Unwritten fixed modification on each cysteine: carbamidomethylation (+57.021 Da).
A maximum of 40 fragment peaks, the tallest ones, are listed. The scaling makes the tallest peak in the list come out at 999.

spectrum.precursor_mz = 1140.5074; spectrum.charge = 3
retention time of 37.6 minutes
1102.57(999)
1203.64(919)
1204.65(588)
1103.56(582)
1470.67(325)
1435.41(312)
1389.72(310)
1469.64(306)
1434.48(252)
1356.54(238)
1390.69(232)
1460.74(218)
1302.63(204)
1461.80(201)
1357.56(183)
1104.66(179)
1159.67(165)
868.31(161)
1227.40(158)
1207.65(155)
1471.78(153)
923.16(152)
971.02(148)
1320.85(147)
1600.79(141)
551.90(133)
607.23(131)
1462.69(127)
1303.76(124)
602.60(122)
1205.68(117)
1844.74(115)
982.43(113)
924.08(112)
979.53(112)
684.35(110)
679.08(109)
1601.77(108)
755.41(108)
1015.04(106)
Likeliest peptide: MGSEGFNFNSSAEIMDEIASVTPSYAGVSHER
Certainty: 90%
Elemental formula: C145H219N39O53S2
Monoisotopic mass: 3418.5082 Da
Precursor error: -2.3 ppm
Intensity explained: 58%
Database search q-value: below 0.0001
Protein's organism: Eubacterium limosum
Observed mass: 3418.500 Da
Residues whose order the peaks leave open: M1-I18, P23-Y25, G27-R32
Peak labels: y6 (684.35), y7 (755.41), y10 (1102.57), y10++ (551.90), y11 (1203.64), y11++ (602.60), y12 (1302.63), y13 (1389.72), y14 (1460.74), b22++ (1159.67), y27-H2O++ (1470.67), y10 M+1 (1103.56), y11 M+1 (1204.65), y12 M+1 (1303.76), y13 M+1 (1390.69), y14 M+1 (1461.80)

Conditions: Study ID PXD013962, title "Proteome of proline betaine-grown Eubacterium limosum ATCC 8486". Species sampled: Eubacterium limosum. Recorded for this sample: strain: ATCC 8486; material: cells; medium: defined medium with 50 mM proline betaine; treatment: growth substrate proline betaine. Cleaved with trypsin. Acquisition was done on Orbitrap Fusion. Fragment m/z values are accurate only to about 0.5.